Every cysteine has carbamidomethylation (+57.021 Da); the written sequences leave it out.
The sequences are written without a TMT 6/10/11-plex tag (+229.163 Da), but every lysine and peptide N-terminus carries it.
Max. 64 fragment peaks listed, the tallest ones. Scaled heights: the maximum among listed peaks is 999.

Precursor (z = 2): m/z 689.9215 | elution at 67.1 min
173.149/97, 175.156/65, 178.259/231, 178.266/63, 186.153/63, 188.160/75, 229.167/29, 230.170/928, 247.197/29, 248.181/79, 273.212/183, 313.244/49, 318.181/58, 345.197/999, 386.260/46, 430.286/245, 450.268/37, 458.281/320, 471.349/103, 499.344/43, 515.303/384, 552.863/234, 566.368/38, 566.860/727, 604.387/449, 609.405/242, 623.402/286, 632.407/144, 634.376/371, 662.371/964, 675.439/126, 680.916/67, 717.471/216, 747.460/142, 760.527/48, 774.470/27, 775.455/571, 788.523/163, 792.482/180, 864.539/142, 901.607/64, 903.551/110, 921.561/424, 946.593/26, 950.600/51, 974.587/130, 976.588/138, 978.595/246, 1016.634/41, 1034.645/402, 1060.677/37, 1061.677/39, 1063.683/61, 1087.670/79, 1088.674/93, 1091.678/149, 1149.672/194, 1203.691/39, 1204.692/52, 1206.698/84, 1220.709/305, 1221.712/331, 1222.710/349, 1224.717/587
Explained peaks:
| m/z | ion |
|---|---|
| 604.387 | y3 |
| 717.471 | y4 |
| 864.539 | y5 |
| 921.561 | y6 |
| 1034.645 | y7 |
| 345.197 | b1 |
| 458.281 | b2 |
| 515.303 | b3 |
| 662.371 | b4 |
| 775.455 | b5 |
| 566.860 | b6++ |
| 623.402 | b7++ |
| 903.551 | y6-H2O |
| 1016.634 | y7-H2O |
| 430.286 | a2 |
| 634.376 | a4 |
| 747.460 | a5 |
| 680.916 | p-H2O++ |
| 318.181 | int(IGF) |
| 471.349 | int(IK) |
| 675.439 | int(GFIK) |
| 230.170 | cleaved tag |
ID: DIGFIKLD (0.99)
Modified residues: only the fixed ones | Monoisotopic mass: 1377.8273 Da | Precursor error: +0.8 ppm | Cleavages seen: 7 of 7 | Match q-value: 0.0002 | Residues whose order the peaks leave open: none

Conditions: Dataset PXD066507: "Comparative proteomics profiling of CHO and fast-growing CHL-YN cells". Sample source (organism): Cricetulus griseus. The sample: tmt channels: CHO-K1-IgG cells, CHL-YN-IgG cells, lung tissue (triplicates); fraction: 12. The protease used was trypsin. Spectra from Orbitrap Fusion Lumos, fragmentation method HCD.